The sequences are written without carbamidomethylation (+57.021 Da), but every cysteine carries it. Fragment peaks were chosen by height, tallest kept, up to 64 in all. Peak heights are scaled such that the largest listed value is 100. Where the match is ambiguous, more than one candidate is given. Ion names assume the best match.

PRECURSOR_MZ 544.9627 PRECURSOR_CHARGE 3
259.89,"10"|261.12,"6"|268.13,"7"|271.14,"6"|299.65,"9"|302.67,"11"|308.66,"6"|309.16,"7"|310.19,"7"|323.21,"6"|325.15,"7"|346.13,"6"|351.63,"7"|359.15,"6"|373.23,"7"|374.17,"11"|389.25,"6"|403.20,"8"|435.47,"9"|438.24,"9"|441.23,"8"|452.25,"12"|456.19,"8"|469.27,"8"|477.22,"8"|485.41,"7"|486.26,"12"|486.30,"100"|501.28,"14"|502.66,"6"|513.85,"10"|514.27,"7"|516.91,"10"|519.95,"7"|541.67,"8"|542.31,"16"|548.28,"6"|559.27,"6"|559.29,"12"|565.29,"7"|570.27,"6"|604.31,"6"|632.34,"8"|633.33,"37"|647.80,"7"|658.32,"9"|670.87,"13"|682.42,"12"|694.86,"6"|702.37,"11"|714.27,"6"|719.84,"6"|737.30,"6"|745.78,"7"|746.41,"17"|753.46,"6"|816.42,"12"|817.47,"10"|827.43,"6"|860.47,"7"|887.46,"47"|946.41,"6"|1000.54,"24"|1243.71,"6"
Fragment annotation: 308.66 = y5-NH3^2+; 389.25 = y3; 403.20 = int. PAFS; 469.27 = y4-NH3; 486.30 = y4; 501.28 = y9^2+; 565.29 = b11-H2O^2+; 632.34 = b6; 633.33 = y5; 682.42 = y6-CH4SO; 702.37 = y13^2+; 746.41 = y6; 753.46 = y7-CH4SO; 816.42 = b8; 817.47 = y7; 887.46 = b9; 1000.54 = b10
Likeliest peptide: TKPAFSPSALM[+15.9949]PLTR
Conf.: 99%
Elemental formula: C73H121N19O21S; Calculated monoisotopic mass: 1631.8705 Da; Precursor mass error: -2.6 ppm; Intensity explained: 47%; Bond coverage: 7 of 14; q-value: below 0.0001; Source protein: Phenylalanine--tRNA ligase beta subunit (pheT, Q9A9E5); Protein positions: 699-713; Order not fixed by the main ion series: T1-K2, P3-S6, P7-S8, L13-R15

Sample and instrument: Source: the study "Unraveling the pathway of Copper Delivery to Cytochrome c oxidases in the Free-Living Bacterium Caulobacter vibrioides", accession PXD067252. The analysed material came from Caulobacter vibrioides NA1000. Conditions of this sample: strain: NA1000; material: whole cells. Digestion was done with trypsin. MS used: timsTOF Pro.